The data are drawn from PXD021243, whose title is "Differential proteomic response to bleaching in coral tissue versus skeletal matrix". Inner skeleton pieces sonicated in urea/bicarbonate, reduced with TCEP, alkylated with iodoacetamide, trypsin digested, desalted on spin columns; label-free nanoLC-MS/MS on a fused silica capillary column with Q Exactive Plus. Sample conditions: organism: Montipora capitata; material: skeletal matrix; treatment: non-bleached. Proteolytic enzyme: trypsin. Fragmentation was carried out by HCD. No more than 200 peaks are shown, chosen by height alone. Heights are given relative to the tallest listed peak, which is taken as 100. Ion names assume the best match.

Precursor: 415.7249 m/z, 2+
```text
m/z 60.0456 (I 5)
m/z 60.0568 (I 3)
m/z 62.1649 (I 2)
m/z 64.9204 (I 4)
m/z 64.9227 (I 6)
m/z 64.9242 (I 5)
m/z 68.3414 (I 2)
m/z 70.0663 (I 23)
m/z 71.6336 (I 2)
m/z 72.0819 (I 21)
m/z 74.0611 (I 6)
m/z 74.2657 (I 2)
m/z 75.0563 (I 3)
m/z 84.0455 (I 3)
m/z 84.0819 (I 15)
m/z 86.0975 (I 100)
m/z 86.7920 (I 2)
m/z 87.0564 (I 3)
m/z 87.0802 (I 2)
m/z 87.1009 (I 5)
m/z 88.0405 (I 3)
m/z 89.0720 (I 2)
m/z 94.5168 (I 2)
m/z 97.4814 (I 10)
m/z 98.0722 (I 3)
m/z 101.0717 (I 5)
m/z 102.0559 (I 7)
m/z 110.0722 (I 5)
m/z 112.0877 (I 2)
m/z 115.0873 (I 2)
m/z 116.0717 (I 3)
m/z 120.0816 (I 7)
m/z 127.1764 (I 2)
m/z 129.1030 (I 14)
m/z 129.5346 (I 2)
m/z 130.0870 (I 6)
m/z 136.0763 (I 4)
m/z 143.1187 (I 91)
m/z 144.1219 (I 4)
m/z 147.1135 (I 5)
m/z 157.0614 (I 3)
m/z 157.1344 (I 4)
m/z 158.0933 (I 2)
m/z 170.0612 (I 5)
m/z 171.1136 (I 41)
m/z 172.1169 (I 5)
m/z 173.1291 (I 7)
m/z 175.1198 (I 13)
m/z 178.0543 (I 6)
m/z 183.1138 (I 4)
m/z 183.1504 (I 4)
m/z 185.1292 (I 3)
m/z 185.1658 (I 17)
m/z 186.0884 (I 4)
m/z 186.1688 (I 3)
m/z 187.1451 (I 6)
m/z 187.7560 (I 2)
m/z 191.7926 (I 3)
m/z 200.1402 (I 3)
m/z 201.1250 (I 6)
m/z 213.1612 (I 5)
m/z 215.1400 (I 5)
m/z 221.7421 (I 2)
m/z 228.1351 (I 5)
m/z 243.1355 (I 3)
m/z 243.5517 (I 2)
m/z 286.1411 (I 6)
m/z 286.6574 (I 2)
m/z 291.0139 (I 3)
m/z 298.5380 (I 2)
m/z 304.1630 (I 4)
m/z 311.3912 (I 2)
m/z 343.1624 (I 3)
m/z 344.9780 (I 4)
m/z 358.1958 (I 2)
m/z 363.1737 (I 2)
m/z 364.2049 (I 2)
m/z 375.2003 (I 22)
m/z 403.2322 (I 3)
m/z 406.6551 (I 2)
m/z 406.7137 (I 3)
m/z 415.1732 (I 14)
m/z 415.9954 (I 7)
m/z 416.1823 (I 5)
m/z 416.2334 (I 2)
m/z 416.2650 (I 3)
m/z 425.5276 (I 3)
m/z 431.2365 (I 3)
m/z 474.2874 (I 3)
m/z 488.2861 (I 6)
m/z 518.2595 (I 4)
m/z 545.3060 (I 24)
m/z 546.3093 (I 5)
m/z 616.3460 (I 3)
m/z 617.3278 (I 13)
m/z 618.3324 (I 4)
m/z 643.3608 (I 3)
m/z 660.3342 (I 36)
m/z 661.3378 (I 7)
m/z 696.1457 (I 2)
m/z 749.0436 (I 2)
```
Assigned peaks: 84.0455 imm(E-H2O); 86.0975 imm(L/I); 88.0405 imm(D); 102.0559 imm(E); 112.0877 imm(R-NH3); 143.1187 a2; 144.1219 a2 isotope; 157.1344 internal-LA-CO; 158.0933 y1-NH3; 171.1136 b2; 172.1169 b2 isotope; 175.1198 y1; 185.1292 internal-LA; 286.1411 b3; 304.1630 y2; 343.1624 b4; 375.2003 y3; 488.2861 y4; 545.3060 y5; 546.3093 y5 isotope; 660.3342 y6; 661.3378 y6 isotope
Rank 1: GLDGLAER [high]
Modifications: none | Precursor error: +7.1 ppm | Matched intensity: 51% | Backbone bonds with an ion: 6 of 7 | Peptide ends: one end was not made by the enzyme | Order not fixed by the main ion series: G1-L2